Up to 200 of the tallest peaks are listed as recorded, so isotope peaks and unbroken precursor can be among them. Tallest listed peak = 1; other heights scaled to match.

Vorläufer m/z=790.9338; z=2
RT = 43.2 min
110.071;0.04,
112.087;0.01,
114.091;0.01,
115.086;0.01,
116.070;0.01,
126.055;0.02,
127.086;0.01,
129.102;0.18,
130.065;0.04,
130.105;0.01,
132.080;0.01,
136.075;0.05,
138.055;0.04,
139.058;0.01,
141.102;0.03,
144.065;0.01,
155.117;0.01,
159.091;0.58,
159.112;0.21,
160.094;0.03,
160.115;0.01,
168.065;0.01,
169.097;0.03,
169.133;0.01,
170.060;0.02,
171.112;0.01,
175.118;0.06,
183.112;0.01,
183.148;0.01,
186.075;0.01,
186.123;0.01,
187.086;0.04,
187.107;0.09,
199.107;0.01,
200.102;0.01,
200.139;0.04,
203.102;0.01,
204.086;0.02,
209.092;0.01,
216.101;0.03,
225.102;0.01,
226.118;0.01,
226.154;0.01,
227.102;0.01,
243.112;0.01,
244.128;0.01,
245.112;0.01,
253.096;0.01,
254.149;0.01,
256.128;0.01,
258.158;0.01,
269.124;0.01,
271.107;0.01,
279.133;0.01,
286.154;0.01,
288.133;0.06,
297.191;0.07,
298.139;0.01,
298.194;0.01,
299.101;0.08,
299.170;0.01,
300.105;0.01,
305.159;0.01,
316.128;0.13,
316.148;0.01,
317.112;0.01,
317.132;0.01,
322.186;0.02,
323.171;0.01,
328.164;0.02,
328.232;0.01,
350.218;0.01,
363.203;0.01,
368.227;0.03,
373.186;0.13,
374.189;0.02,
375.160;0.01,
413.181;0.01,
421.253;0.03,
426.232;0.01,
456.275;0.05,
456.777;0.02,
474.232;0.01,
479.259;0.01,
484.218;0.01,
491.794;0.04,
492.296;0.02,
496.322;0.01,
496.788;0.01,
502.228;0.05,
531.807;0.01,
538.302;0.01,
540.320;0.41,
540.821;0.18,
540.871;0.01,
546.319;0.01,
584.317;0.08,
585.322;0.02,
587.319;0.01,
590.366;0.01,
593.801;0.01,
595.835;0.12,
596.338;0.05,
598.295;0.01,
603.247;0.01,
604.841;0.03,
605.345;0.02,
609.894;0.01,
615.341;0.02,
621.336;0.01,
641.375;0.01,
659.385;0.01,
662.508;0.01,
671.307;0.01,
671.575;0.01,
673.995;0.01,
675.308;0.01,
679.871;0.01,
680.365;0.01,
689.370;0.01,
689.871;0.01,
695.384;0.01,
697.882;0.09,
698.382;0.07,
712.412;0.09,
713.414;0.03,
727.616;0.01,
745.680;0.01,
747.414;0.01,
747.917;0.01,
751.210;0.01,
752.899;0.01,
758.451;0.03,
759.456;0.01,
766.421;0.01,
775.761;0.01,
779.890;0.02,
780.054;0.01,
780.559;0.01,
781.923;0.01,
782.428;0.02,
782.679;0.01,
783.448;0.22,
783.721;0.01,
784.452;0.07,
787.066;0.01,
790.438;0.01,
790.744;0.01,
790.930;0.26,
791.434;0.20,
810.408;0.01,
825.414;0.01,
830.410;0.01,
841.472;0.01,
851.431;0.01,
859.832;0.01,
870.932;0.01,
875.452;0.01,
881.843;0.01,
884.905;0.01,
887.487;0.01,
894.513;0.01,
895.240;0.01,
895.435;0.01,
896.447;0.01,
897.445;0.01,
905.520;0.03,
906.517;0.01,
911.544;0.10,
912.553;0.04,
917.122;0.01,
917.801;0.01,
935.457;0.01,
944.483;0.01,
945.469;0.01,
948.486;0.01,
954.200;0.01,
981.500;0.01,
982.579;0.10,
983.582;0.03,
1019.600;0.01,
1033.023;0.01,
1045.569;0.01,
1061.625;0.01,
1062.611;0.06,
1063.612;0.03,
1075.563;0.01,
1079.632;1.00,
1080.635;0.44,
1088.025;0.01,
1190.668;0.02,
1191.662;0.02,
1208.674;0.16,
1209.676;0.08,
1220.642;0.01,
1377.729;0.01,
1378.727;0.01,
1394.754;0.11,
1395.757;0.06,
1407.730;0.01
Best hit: SVWEPAKAKYVFR
Estimated probability: 0.99
Modified residues: none; Theoretical neutral mass: 1579.8511 Da; Precursor mass error: +1.2 ppm; Cleavages seen: 12 of 12; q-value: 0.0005; Order not fixed by the main ion series: none
Assignments: 112.087: imm. R-NH3, 136.075: imm. Y, 159.091: imm. W, 159.112: a2, 160.094: imm. W iso1, 160.115: a2 iso1, 169.097: b2-H2O, 175.118: y1, 187.107: b2, 199.107: EP-CO internal, 200.139: AK internal, 209.092: EP-H2O internal, 227.102: EP internal, 258.158: VW-CO internal, 286.154: VW internal, 288.133: WE-CO internal, 297.191: PAK internal, 298.139: EPA internal, 298.194: PAK internal iso1, 305.159: y2-NH3, 316.128: WE internal, 317.132: WE internal iso1, 322.186: y2, 328.232: KAK internal, 363.203: AKY internal, 368.227: PAKA internal, 373.186: b3, 374.189: b3 iso1, 413.181: WEP internal, 421.253: y3, 426.232: EPAK internal, 456.275: y7 2+, 456.777: y7 2+ iso1, 474.232: a4, 484.218: b4-H2O, 491.794: y8 2+, 492.296: y8 2+ iso1, 496.322: PAKAK internal, 502.228: b4, 531.807: y9-NH3 2+, 538.302: KYVF internal, 540.320: y9 2+, 540.821: y9 2+ iso1, 584.317: y4, 585.322: y4 iso1, 595.835: y10-H2O 2+, 596.338: y10-H2O 2+ iso1, 604.841: y10 2+, 605.345: y10 2+ iso1, 621.336: b11-H2O 2+, 659.385: PAKAKY internal, 689.370: y11-NH3 2+, 689.871: y11-NH3 2+ iso1, 695.384: y5-NH3, 697.882: y11 2+, 698.382: y11 2+ iso1, 712.412: y5, 713.414: y5 iso1, 747.414: y12 2+, 747.917: y12 2+ iso1, 766.421: y6-NH3, 781.923: parent-H2O 2+, 782.428: parent-H2O 2+ iso1, 783.448: y6, 784.452: y6 iso1, 790.930: parent 2+, 791.434: parent 2+ iso1, 851.431: b8-H2O, 894.513: y7-NH3, 911.544: y7, 912.553: y7 iso1, 982.579: y8, 983.582: y8 iso1, 1062.611: y9-NH3, 1063.612: y9-NH3 iso1, 1079.632: y9, 1080.635: y9 iso1, 1190.668: y10-H2O, 1191.662: y10-H2O iso1, 1208.674: y10, 1209.676: y10 iso1, 1377.729: y11-NH3, 1378.727: y11-NH3 iso1, 1394.754: y11, 1395.757: y11 iso1

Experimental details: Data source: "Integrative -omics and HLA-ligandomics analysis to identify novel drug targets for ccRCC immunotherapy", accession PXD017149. Source species: Homo sapiens. Sample details: material: tumor tissue; clinical group: clear cell renal cell carcinoma; extract: HLA class II peptides (Tü39 and L243 immunoprecipitation). Was there a digestion step? No, the peptides were measured without protease treatment. Fragmentation was carried out by HCD, with LTQ Orbitrap as the instrument.